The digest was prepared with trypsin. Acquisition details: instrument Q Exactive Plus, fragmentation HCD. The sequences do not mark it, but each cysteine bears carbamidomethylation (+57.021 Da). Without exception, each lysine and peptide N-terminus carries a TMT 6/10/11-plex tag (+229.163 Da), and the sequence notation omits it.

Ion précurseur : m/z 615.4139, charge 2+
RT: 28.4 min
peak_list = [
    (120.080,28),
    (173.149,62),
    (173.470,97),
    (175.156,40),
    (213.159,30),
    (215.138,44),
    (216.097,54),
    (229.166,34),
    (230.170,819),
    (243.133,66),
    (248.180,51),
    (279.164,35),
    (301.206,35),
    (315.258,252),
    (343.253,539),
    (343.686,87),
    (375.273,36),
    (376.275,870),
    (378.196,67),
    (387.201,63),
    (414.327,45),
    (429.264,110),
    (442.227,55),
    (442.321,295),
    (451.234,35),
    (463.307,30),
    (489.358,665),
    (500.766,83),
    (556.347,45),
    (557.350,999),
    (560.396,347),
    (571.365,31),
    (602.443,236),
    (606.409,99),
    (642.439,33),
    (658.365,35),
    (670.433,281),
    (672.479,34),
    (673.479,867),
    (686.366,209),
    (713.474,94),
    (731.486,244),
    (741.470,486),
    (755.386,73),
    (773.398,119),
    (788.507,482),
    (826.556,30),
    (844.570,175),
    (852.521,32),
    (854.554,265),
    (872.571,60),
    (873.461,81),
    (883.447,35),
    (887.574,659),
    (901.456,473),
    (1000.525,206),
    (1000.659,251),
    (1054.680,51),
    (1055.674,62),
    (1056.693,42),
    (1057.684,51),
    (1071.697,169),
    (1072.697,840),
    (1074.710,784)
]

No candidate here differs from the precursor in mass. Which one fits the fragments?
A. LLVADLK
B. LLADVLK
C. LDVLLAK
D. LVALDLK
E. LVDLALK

LVDLALK, listed as E. Matched fragment ions of the b and y series: 6 for A, 6 for B, 8 for C, 8 for D and 12 for E.

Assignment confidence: secure
Explained peaks:
m/z 230.17: whole tag
m/z 315.26: a1
m/z 343.25: b1
m/z 376.28: y1
m/z 414.33: a2
m/z 442.32: b2
m/z 489.36: y2
m/z 557.35: b3
m/z 560.40: y3
m/z 606.41: parent-H2O++
m/z 642.44: a4
m/z 670.43: b4
m/z 673.48: y4
m/z 713.47: a5
m/z 741.47: b5
m/z 788.51: y5
m/z 826.56: a6
m/z 854.55: b6
m/z 887.57: y6
Probably mixed in: AQQESQVLELIK, 3+, precursor 615.37. Ions: b2 429.26, y3 602.44, b4 686.37, y4 731.49, b5 773.40, y5 844.57, b6 901.46, b7 1000.53, y7 1071.70